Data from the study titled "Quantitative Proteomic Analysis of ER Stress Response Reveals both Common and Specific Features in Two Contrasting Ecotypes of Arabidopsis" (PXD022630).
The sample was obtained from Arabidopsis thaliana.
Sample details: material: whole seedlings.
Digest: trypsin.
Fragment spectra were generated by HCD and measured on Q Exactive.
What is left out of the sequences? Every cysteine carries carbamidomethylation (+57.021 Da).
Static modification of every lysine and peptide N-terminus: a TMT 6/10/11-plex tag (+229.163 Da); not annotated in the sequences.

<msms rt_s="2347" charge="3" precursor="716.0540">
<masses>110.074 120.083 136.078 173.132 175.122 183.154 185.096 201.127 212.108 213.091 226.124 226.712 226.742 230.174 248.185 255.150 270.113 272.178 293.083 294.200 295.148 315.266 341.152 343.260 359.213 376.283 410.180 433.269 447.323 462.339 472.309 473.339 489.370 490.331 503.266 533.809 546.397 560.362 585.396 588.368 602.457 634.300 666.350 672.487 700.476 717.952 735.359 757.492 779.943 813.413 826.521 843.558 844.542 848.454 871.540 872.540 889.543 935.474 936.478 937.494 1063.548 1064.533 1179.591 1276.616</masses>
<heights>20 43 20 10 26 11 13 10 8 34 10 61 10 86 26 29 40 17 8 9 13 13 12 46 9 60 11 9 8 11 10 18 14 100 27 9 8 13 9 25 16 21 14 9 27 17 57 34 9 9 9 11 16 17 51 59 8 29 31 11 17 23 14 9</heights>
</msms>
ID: LFPLGNPDGASITMGSSPR (very high, 99%)
Modified residues: only the fixed ones; Formula: C91[13C]4H153N24[15N]O29S; Precursor mass error: +14.5 ppm; Intensity explained: 59%; Backbone bonds with an ion: 14 of 18; Neutral mass: 2145.140 Da; Order not shown by the fragments: P3-L4, P7-D8, G9-A10, G15-S16
Peak labels:
ion	m/z
b2	490.331
tag ion	230.174
y7	735.359
b6	871.540
b1	343.260
immonium F	120.083
internal PDG	270.113
b5	757.492
internal PD	213.091
y9 M+1	936.478
y2-NH3	255.150
y9	935.474
y5	503.266
b4	700.476
y1	175.122
y6	634.300
y2	272.178
y8	848.454
y11	1063.548
internal SP	185.096
a1	315.266
internal PDGA	341.152
y9 M+2	937.494
a2	462.339
internal SI	201.127
internal SI-CO	173.132
b2-H2O	472.309
y3	359.213
internal NP	212.108